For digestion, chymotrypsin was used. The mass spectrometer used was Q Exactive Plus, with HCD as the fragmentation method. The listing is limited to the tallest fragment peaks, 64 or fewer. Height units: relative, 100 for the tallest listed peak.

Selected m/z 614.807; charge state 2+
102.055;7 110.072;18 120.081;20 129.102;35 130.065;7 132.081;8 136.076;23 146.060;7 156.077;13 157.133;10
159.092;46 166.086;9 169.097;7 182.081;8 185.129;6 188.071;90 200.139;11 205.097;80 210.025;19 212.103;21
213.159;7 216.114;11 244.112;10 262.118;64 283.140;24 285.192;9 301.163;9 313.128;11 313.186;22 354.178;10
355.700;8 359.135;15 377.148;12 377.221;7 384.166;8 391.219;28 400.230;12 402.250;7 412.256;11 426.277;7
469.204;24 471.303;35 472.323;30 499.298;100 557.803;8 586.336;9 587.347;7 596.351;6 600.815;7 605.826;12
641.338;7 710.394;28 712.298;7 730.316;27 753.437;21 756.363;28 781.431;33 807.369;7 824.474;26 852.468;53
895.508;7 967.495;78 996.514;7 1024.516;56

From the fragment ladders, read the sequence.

At charge 2+, a precursor m/z of 614.807 gives a neutral mass of 1227.599 Da.

Starting from water plus a proton (19.018), the y series reads from the C-terminus:
y1 205.097: +186.079 = W
y2 262.118: +57.021 = G
y3 377.148: +115.030 = possibly D
y? 730.316: +353.168 = unidentified residues
Final y -> MH+: 498.29 = unidentified residues

b ladder as read from the N-terminus, with a proton (1.007) as the base:
b? 301.163: +300.156 = unidentified residues
b? 400.230: +99.067 = V
b? 499.298: +99.068 = V
b? 596.351: +97.053 = P
b? 710.394: +114.043 = N
b? 781.431: +71.037 = A
b? 852.468: +71.037 = A
b? 967.495: +115.027 = possibly D
b? 1024.516: +57.021 = G
From: last b ion; to: whole peptide (MH+ - H2O); difference: 186.08 = W

What the steps support is <gap 300.156>VVPNAA<gap 115.027>GW; they leave the rest open.

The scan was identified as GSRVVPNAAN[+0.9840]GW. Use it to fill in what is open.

300.156 Da is GSR, whose residues add up to 300.155.
115.027 Da is N[+0.9840], whose residues add up to 115.027.
The peptide's calculated mass is 1227.600 Da.

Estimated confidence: confident
Identified fragments: 159.092 = imm. W, 205.097 = y1, 212.103 = internal PN, 262.118 = y2, 283.140 = internal PNA, 301.163 = b3, 354.178 = internal PNAA, 355.700 = b7(2+), 359.135 = y3-18, 377.148 = y3, 391.219 = b8(2+), 400.230 = b4, 469.204 = internal PNAAN[+0.9840], 471.303 = a5, 499.298 = b5, 596.351 = b6, 710.394 = b7, 730.316 = y7, 753.437 = a8, 781.431 = b8, 824.474 = a9, 852.468 = b9, 967.495 = b10, 1024.516 = b11